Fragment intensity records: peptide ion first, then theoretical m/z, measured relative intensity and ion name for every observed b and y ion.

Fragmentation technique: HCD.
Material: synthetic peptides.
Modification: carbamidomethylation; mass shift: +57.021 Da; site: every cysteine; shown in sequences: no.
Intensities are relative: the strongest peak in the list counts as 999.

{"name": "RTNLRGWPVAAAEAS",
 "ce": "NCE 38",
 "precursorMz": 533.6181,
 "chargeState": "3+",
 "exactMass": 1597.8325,
 "peakList": [[106.050,390,"y1"],[177.087,210,"y2"],[442.746,100,"b7^2"],[491.272,20,"b8^2"],[540.807,320,"b9^2"],[576.325,769,"b10^2"],[611.844,969,"b11^2"],[641.384,30,"b5"],[647.362,749,"b12^2"],[711.884,999,"b13^2"],[747.402,40,"b14^2"]]}

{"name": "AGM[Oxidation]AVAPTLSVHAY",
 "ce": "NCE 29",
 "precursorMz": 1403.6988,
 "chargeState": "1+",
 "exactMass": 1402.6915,
 "peakList": [[276.101,50,"b3"],[347.138,100,"b4"],[390.177,420,"y3"],[446.207,160,"b5"],[489.246,160,"y4"],[517.244,280,"b6"],[576.278,200,"y5"],[614.297,60,"b7"],[689.362,140,"y6"],[715.344,40,"b8"],[790.409,20,"y7"],[828.428,140,"b9"],[887.462,999,"y8"],[915.460,100,"b10"],[958.499,420,"y9"],[1014.529,60,"b11"],[1057.568,70,"y10"],[1128.605,70,"y11"],[1151.588,330,"b12"],[1222.625,260,"b13"],[1275.640,20,"y12"],[1332.662,10,"y13"]]}

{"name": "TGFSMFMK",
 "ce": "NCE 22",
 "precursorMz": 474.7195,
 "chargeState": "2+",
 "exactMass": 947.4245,
 "peakList": [[147.113,150,"y1"],[159.076,589,"b2"],[278.153,80,"y2"],[306.145,180,"b3"],[393.177,40,"b4"],[395.685,280,"y6^2"],[424.196,10,"y7^2"],[425.222,90,"y3"],[556.262,160,"y4"],[643.294,919,"y5"],[671.286,30,"b6"],[790.363,999,"y6"],[802.326,30,"b7"],[847.384,589,"y7"]]}

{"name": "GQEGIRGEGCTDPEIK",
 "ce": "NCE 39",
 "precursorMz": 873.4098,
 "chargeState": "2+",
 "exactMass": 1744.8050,
 "peakList": [[147.113,290,"y1"],[186.087,140,"b2"],[260.197,400,"y2"],[372.151,30,"b4"],[389.239,30,"y3"],[485.235,20,"b5"],[486.292,350,"y4"],[601.319,10,"y5"],[641.337,90,"b6"],[698.358,10,"b7"],[827.401,100,"b8"],[884.422,40,"b9"],[1044.453,40,"b10"],[1145.500,50,"b11"],[1260.527,999,"b12"],[1486.623,120,"b14"]]}

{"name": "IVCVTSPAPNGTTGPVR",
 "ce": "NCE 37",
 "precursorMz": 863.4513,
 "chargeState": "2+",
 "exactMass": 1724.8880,
 "peakList": [[175.119,120,"y1"],[213.160,260,"b2"],[371.240,50,"y3"],[373.190,420,"b3"],[428.262,100,"y4"],[449.741,50,"y9^2"],[472.259,20,"b4"],[485.259,20,"y10^2"],[529.309,60,"y5"],[630.357,30,"y6"],[687.378,70,"y7"],[801.421,50,"y8"],[898.474,390,"y9"],[969.511,90,"y10"],[1066.564,999,"y11"],[1153.596,360,"y12"],[1254.644,460,"y13"],[1353.712,110,"y14"],[1513.743,60,"y15"]]}

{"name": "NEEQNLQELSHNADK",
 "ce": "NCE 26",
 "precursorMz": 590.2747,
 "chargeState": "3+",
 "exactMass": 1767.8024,
 "peakList": [[147.113,60,"y1"],[244.093,290,"b2"],[262.140,30,"y2"],[333.177,20,"y3"],[336.159,20,"y6^2"],[373.135,90,"b3"],[392.701,30,"y7^2"],[447.220,50,"y4"],[457.222,50,"y8^2"],[501.194,10,"b4"],[521.252,90,"y9^2"],[577.794,130,"y10^2"],[584.279,110,"y5"],[615.237,40,"b5"],[634.815,220,"y11^2"],[671.311,120,"y6"],[698.844,320,"y12^2"],[718.824,20,"b12^2"],[728.321,20,"b6"],[763.366,999,"y13^2"],[784.395,80,"y7"],[827.887,210,"y14^2"],[913.437,110,"y8"],[985.422,10,"b8"],[1041.496,90,"y9"],[1154.580,30,"y10"],[1268.623,20,"y11"]]}

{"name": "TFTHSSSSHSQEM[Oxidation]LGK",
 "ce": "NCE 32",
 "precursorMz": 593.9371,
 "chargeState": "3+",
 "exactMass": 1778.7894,
 "peakList": [[147.113,300,"y1"],[204.134,524,"y2"],[249.123,949,"b2"],[317.218,225,"y3"],[350.171,175,"b3"],[473.227,350,"y8^2"],[486.712,300,"b9^2"],[487.230,225,"b4"],[516.743,125,"y9^2"],[530.228,125,"b10^2"],[560.259,200,"y10^2"],[574.262,150,"b5"],[593.296,125,"y5"],[603.775,175,"y11^2"],[647.291,999,"y12^2"],[658.779,400,"b12^2"],[661.294,100,"b6"],[715.820,624,"y13^2"],[721.355,250,"y6"],[732.296,300,"b13^2"],[748.326,100,"b7"],[766.344,924,"y14^2"],[808.387,774,"y7"],[817.349,300,"b15^2"],[835.358,175,"b8"],[839.878,75,"y15^2"],[945.446,100,"y8"],[972.417,75,"b9"],[1206.542,100,"y11"],[1293.574,150,"y12"]]}

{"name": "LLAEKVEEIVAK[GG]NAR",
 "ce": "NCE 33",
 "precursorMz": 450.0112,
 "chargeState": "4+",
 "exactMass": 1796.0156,
 "peakList": [[175.119,90,"y1"],[227.175,170,"b2"],[246.156,100,"y2"],[301.672,50,"y4^2"],[337.191,150,"y5^2"],[360.199,390,"y3"],[386.725,100,"y6^2"],[443.267,30,"y7^2"],[456.755,20,"b8^2"],[561.984,10,"y14^3"],[602.337,380,"y4"],[654.419,10,"b6"],[673.374,999,"y5"],[685.891,60,"y11^2"],[750.412,20,"y12^2"],[772.442,410,"y6"],[785.931,20,"y13^2"],[885.526,50,"y7"],[912.504,180,"b8"],[1014.569,20,"y8"],[1025.588,30,"b9"],[1143.612,30,"y9"],[1242.680,10,"y10"]]}

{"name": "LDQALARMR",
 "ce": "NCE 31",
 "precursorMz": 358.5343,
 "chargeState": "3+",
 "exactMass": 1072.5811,
 "peakList": [[175.119,320,"y1"],[229.118,60,"b2"],[267.152,40,"y4^2"],[306.159,40,"y2"],[323.694,70,"y5^2"],[423.242,779,"y7^2"],[462.261,20,"y3"],[480.756,999,"y8^2"],[533.298,40,"y4"],[646.382,40,"y5"],[717.419,30,"y6"]]}